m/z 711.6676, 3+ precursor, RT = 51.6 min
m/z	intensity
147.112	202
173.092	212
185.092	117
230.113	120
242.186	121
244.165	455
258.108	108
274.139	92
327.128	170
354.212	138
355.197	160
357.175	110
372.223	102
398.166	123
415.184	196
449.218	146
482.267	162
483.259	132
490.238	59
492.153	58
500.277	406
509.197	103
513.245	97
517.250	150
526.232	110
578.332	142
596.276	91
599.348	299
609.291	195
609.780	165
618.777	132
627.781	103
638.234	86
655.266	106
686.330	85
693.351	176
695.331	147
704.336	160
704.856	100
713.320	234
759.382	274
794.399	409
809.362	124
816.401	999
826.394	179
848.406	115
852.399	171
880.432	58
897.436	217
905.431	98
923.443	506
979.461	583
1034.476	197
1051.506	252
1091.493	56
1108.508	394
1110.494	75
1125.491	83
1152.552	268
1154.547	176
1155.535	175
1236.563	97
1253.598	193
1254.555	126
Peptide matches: {"IKEEPDNAQEYGC[+57.0215]VQQPK": 0.99}
Chemical formula: C90H141N25O33S; Cleavages seen: 12 of 17; Protein's organism: Homo sapiens; Observed mass: 2131.981 Da
Assigned peaks: 147.11: y1+ +K, 244.17: y2+ +P, 372.22: y3+ +Q, 599.35: y5+ +VQ, 759.38: y6+ +C[+57.0215], 816.40: y7+ +G, 979.46: y8+ +Y, 490.24: y8++, 1108.51: y9+ +E, 1236.56: y10+ +Q, 618.78: y10++, 242.19: b2+ +IK, 500.28: b4+ +EE, 826.39: b7+ +PDN, 897.44: b8+ +A, 449.22: b8++, 513.25: b9++ +Q, 1154.55: b10+ +E, 354.21: y3-H2O+, 355.20: y3-NH3+, 483.26: y4-NH3+, 1091.49: y9-NH3+, 609.78: y10-H2O++, 482.27: b4-H2O+, 695.33: b6-NH3+, 809.36: b7-NH3+, 230.11: int. QE-CO, 258.11: int. QE, 327.13: int. PDN, 398.17: int. PDNA, 655.27: int. PDNAQE

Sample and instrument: The biological material was derived from Homo sapiens. Experimental condition: strain: K562; treatment: none (nuclear proteome); extract: nuclear extract, FASP digest; method: label-free, SAX fractionation; fraction: SAX pH 8. The sample was digested using trypsin. Dissociation method: HCD.